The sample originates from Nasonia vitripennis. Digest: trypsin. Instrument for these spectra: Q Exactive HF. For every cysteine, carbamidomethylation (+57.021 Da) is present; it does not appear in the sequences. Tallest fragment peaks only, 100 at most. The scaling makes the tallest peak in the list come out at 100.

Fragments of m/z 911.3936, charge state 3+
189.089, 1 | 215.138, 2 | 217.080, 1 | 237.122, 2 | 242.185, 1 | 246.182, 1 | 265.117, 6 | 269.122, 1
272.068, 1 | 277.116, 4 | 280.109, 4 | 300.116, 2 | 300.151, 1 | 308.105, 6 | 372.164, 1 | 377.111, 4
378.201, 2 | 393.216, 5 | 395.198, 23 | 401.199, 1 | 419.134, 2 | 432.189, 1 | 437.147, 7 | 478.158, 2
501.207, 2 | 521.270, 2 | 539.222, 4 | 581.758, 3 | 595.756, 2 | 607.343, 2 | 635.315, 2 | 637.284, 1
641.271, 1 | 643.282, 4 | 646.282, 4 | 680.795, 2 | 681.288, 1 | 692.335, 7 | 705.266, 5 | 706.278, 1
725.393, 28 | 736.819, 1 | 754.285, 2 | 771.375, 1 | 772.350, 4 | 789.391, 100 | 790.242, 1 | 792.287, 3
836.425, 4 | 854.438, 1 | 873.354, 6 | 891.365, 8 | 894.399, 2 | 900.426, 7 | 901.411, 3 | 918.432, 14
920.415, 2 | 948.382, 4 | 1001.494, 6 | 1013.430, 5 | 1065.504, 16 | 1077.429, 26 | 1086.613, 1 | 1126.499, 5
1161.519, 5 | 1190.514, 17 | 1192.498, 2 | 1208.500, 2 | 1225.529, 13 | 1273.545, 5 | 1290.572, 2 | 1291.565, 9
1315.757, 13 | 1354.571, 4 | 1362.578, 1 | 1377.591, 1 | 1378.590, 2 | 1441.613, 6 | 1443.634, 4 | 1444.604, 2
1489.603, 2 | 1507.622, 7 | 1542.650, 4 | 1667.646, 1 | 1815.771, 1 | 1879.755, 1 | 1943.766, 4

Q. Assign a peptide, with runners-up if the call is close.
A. AYHEGM(ox)SVGEITSECFEPGNQM(ox)VK - firm

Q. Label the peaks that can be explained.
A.
| m/z | ion |
|---|---|
| 246.182 | y2 |
| 393.216 | y3 |
| 521.270 | y4 |
| 635.315 | y5 |
| 692.335 | y6 |
| 789.391 | y7 |
| 395.198 | y7(2+) |
| 918.432 | y8 |
| 1065.504 | y9 |
| 1225.529 | y10 |
| 1354.571 | y11 |
| 1441.613 | y12 |
| 1542.650 | y13 |
| 372.164 | b3 |
| 501.207 | b4 |
| 705.266 | b6 |
| 792.287 | b7 |
| 891.365 | b8 |
| 948.382 | b9 |
| 1077.429 | b10 |
| 539.222 | b10(2+) |
| 1190.514 | b11 |
| 595.756 | b11(2+) |
| 1291.565 | b12 |
| 646.282 | b12(2+) |
| 1378.590 | b13 |
| 1507.622 | b14 |
| 1667.646 | b15 |
| 1943.766 | b17 |
| 725.393 | y7-64 |
| 854.438 | y8-64 |
| 900.426 | y8-18 |
| 901.411 | y8-17 |
| 1208.500 | y10-17 |
| 1290.572 | y11-64 |
| 873.354 | b8-18 |
| 1013.430 | b10-64 |
| 1273.545 | b12-18 |
| 637.284 | b12-18(2+) |
| 680.795 | b13-18(2+) |
| 1443.634 | b14-64 |
| 1489.603 | b14-18 |
| 215.138 | IT internal |
| 217.080 | SE internal |
| 269.122 | PGN internal |
| 277.116 | FE internal |
| 280.109 | CF-28 internal |
| 300.151 | GEI internal |
| 308.105 | CF internal |
| 377.111 | SEC internal |
| 401.199 | GEIT internal |
| 419.134 | ECF-18 internal |
| 437.147 | ECF internal |
| 478.158 | TSEC internal |
| 643.282 | PGNQM(ox)V internal |

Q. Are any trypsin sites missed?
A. There are none.

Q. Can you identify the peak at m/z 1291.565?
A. Peak m/z 1291.565 -> b12: the first 12 residues (AYHEGMSVGEIT), charge 1+.

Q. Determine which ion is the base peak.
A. Ion y7 is the peak at m/z 789.391: the last 7 residues (PGNQMVK), charge 1+.

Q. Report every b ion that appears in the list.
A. b3, b4, b6, b7, b8, b9, b10, b11, b12, b13, b14, b15 and b17.